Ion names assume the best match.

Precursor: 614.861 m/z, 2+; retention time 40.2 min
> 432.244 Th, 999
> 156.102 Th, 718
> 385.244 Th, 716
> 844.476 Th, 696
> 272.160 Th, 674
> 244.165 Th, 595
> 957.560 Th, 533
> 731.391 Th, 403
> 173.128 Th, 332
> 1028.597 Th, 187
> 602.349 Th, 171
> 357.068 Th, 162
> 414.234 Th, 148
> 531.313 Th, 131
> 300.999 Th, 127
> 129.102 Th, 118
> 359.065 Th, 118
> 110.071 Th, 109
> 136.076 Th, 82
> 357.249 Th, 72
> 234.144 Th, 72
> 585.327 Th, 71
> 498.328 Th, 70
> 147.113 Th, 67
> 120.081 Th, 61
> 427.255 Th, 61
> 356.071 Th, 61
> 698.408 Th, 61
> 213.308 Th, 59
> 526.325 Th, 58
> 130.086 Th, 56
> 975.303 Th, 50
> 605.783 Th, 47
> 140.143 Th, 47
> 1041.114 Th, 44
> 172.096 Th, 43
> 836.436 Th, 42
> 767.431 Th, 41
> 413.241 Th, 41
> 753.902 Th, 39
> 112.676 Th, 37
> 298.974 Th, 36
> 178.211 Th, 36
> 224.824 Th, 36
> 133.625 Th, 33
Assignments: y1 +K at 147.113 | y2 +S at 234.144 | y4 +PT at 432.244 | y5 +V at 531.313 | y6 +A at 602.349 | y7 +E at 731.391 | y8 +L at 844.476 | y9 +I at 957.560 | y10 +A at 1028.597 | b2 +K[Lactyl]A at 272.160 | b3 +I at 385.244 | b4 +L at 498.328 | b6 +EA at 698.408 | y1-H2O at 129.102 | y1-NH3 at 130.086 | y4-H2O at 414.234 | y6-NH3 at 585.327 | a1 at 173.128 | a2 at 244.165 | a3 at 357.249 | int(LEAV) at 413.241 | int(AILE) at 427.255
First choice: K[Lactyl]AILEAVPTSK [high]
Elemental formula: C55H97N13O18
Bonds covered: 9 of 10
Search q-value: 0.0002
Measured neutral mass: 1227.707 Da
Residues the ladder does not order: P8-T9

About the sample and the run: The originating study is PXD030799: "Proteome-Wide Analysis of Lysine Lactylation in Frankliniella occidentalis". The sample derives from Frankliniella sp. BIOUG14947-G11. Sample conditions: material: whole insect; extract: anti-lactyllysine immunoaffinity enrichment. Digestion enzyme: trypsin. Spectra from Q Exactive HF, fragmentation method HCD.